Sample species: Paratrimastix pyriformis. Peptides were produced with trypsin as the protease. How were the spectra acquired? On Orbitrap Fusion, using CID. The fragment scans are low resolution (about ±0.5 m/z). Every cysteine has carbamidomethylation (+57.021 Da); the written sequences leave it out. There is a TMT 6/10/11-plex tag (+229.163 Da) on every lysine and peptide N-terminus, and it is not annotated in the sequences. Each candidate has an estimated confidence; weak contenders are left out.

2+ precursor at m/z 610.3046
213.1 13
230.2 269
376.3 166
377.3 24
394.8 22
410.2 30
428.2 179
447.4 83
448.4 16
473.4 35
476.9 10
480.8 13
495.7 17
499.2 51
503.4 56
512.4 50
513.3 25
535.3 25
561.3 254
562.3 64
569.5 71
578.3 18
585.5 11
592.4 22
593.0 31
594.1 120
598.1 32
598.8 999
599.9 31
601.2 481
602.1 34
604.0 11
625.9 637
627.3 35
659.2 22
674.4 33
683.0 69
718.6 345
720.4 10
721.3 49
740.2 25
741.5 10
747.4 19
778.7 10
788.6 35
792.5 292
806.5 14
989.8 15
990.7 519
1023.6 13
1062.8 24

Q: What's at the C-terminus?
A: N, that is, asparagine.

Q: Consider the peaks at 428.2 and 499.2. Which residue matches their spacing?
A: Observed difference: 71.0. Matching residue: alanine (A). Residue mass: 71.0.

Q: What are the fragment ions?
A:
mz,ion
230.2,y2 +PN
428.2,y4 +PT
499.2,y5 +A
659.2,y6 +C
561.3,b3 +MTV
721.3,b4 +C
792.5,b5 +A
990.7,b7 +PT
410.2,y4-H2O
740.2,y7-H2O
601.2,p-H2O 2+
562.3,b3 iso1

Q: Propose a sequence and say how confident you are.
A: MTVCAPTPN - firm, 98%

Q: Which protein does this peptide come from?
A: Narbonolide/10-deoxymethynolide synthase PikA1 (PAPYR_8948, A0ABQ8U9J5), residues 9781 to 9789.

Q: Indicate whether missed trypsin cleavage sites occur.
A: Missed sites: 0.